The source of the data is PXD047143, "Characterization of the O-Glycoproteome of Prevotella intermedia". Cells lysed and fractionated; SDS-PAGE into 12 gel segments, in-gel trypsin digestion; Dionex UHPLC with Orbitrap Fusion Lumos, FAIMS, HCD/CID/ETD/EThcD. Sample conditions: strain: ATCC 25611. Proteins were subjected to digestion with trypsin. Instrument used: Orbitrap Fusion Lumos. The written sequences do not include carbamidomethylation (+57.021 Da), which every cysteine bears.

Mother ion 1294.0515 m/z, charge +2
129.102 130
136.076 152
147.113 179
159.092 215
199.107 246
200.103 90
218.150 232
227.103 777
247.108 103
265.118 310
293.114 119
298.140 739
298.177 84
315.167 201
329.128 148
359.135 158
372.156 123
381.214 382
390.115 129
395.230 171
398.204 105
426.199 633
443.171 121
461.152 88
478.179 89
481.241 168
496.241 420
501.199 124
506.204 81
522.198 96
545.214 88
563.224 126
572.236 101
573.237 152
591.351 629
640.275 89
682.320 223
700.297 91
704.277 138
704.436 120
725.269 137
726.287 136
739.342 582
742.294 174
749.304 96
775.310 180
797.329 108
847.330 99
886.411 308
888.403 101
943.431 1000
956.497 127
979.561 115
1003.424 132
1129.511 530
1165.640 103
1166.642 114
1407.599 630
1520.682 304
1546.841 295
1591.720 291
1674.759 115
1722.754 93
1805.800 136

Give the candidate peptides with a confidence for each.
EYPEAQM(+15.99)MAIDYWGFGWDYAK [98%]

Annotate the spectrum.
129.102,y1-H2O
136.076,imm(Y)
147.113,y1
159.092,imm(W)
199.107,internal PE-CO
200.103,internal AQ
218.150,y2
227.103,internal PE
265.118,a2
293.114,b2
298.140,internal PEA
359.135,internal GWD
372.156,b3-H2O
381.214,y3
426.199,internal PEAQ
478.179,internal AQM(+15.99)M
496.241,y4
501.199,b4-H2O
506.204,internal FGWD
522.198,internal DYWG
572.236,b5-H2O
573.237,internal PEAQM(+15.99)
682.320,y5
700.297,b6-H2O
704.277,internal PEAQM(+15.99)M
739.342,y6
847.330,b7-H2O
886.411,y7
943.431,y8
1003.424,b9-CH4SO
1129.511,y9
1407.599,y11
1520.682,y12
1591.720,y13
1722.754,y14
1805.800,y15-CH4SO

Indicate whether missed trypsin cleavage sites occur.
No missed cleavages.

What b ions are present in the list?
b2.

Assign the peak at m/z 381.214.
For m/z 381.214, the assignment is y3: the last 3 residues (YAK), charge 1+.

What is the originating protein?
Class I SAM-dependent methyltransferase (CTI16_10945, A0A0H5BMU7), residues 112 to 132 (not unique: other genes encoding it, 5).